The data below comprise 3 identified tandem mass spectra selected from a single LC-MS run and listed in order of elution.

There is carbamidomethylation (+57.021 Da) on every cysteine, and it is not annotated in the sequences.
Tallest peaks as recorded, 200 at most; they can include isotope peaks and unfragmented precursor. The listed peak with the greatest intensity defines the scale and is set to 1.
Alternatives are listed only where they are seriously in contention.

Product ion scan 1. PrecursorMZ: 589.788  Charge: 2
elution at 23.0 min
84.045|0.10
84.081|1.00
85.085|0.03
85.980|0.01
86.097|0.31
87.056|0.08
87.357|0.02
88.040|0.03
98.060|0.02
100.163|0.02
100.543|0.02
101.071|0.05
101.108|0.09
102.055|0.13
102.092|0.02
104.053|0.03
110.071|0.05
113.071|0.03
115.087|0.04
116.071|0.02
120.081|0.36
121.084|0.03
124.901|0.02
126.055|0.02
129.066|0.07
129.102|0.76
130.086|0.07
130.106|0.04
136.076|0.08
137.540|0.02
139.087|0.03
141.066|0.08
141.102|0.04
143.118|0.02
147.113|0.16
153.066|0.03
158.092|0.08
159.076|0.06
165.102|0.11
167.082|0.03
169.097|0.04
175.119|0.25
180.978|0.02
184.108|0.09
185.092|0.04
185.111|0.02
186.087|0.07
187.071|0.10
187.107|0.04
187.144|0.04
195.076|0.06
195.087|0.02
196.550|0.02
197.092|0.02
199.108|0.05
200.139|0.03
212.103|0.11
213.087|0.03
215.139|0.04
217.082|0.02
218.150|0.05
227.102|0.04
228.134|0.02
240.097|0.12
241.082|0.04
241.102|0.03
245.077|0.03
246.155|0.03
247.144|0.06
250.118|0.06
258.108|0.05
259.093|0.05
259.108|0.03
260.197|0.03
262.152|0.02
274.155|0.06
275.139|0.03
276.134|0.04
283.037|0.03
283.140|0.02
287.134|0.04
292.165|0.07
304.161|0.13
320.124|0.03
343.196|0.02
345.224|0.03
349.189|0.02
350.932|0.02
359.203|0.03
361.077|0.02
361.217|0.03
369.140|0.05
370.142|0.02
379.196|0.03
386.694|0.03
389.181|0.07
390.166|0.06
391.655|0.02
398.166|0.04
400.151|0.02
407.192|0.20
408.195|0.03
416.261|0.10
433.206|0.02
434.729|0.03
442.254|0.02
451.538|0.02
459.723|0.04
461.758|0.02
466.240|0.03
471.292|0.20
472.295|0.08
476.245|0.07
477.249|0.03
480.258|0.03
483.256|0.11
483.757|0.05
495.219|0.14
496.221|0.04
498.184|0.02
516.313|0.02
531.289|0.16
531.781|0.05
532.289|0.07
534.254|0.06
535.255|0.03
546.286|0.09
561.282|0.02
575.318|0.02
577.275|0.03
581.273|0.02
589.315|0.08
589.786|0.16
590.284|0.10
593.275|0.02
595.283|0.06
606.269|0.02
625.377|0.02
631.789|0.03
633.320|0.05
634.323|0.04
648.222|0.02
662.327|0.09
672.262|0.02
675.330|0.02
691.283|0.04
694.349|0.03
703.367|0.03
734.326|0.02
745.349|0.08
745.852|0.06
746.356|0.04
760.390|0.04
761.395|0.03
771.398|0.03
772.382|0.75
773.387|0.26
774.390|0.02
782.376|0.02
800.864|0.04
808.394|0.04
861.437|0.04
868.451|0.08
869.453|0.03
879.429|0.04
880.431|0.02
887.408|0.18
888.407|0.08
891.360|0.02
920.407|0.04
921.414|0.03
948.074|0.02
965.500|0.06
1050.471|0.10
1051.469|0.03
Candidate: KYDPELEER
Assignment confidence: 0.99
Alternatives: n/a
Annotation: K-NH3 immonium 84.08, y6 772.38, L/I immonium 86.10, y6 13C 773.39, y1 175.12, b3 407.19, y7 887.41, p²⁺ 589.79, y2 304.16, E immonium 102.06, y8 1050.47, E-H2O immonium 84.05, p²⁺ 13C 590.28, y4 546.29, a1 101.11, y1-NH3 158.09, y7 13C 888.41, Y immonium 136.08, b2 292.17, b3-H2O 389.18, b2-H2O 274.16, b3-NH3 390.17, y2-NH3 287.13, y6²⁺ 386.69, b2-NH3 275.14, K-NH3 immonium 13C 85.09, D immonium 88.04, a3 379.20, y8 13C 1051.47, b3 13C 408.20, p-NH3²⁺ 581.27, y5 675.33, y6 13C2 774.39, y3 433.21
Probably mixed in: NPPPNADPNIK, charge 2, m/z 588.81; its peaks: y1 147.11, b2 212.10, y2 260.20, y4 471.29, y7 771.40, y8 868.45, y9 965.50

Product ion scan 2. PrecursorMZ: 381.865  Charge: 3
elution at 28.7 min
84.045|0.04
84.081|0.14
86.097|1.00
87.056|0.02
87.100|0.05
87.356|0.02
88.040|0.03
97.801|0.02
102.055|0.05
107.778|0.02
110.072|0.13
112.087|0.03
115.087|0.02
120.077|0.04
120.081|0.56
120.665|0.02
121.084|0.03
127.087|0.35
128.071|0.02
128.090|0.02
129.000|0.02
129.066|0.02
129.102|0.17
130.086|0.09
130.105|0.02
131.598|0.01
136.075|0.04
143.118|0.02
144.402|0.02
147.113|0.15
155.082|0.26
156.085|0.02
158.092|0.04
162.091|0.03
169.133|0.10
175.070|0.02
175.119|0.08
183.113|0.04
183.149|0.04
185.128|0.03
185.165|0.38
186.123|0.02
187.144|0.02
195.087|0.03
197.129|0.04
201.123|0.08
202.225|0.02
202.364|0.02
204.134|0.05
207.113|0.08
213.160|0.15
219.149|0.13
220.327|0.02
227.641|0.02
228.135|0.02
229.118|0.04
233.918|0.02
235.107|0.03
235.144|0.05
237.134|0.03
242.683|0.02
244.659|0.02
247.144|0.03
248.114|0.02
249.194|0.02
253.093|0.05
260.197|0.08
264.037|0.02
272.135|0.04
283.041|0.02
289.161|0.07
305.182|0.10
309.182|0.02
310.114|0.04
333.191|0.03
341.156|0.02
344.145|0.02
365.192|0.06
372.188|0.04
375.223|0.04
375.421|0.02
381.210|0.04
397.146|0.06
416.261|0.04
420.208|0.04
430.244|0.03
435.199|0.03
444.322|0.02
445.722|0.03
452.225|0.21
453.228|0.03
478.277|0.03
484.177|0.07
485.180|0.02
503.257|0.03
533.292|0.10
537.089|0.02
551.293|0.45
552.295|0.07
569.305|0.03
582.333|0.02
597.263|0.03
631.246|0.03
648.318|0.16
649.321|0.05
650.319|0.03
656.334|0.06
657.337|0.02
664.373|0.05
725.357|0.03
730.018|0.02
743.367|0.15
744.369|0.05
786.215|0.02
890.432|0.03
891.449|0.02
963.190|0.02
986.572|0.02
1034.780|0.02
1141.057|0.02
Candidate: GPVFSSGHDLK
Assignment confidence: 0.99
Alternatives: n/a
Protein: Enoyl-CoA hydratase domain-containing protein 3, mitochondrial (ECHDC3, A0A671XYS3)
Annotation: L/I immonium 86.10, F immonium 120.08, y5-H2O 551.29, a2 127.09, b2 155.08, y1-H2O 129.10, y7 743.37, y1 147.11, K-NH3 immonium 84.08, H immonium 110.07, int VF-CO 219.15, int PV-CO 169.13, y1-NH3 130.09, int FS-CO 207.11, int DL-CO 201.12, y2 260.20, y5-H2O 13C 552.30, y6 656.33, int SGHD 397.15, int HD 253.09, L/I immonium 13C 87.10, y7 13C 744.37, int GHD 310.11, int DL 229.12, y3 375.22, y7²⁺ 372.19, int PV 197.13, y8 890.43, int VF 247.14, D immonium 88.04, y8²⁺ 445.72, int GH 195.09, y5 569.31, y7-H2O 725.36, int FS 235.11, F immonium 13C 121.08, y6 13C 657.34, a2 13C 128.09, y1-H2O 13C 130.11, b2 13C 156.09, int SS 175.07

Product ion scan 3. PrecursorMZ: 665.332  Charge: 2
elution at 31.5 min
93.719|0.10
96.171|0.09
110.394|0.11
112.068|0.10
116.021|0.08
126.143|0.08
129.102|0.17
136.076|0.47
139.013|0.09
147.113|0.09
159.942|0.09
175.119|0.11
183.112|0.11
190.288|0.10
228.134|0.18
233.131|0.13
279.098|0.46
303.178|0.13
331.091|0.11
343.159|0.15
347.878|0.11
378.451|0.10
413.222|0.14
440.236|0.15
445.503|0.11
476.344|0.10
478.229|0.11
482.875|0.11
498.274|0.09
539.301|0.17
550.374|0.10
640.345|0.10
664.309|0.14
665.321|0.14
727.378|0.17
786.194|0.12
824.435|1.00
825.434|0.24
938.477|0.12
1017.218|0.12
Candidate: YDLNPSTVHQR
Assignment confidence: 0.99
Alternatives: n/a
Annotation: y7 824.44, Y immonium 136.08, b2 279.10, y7 13C 825.43, int LN 228.13, y6 727.38, y4 539.30, y3 440.24, int DLN 343.16, y2 303.18, y8 938.48, y1 175.12, y5 640.35

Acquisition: Organism: Sparus aurata. Digested with trypsin. MS used: Q Exactive.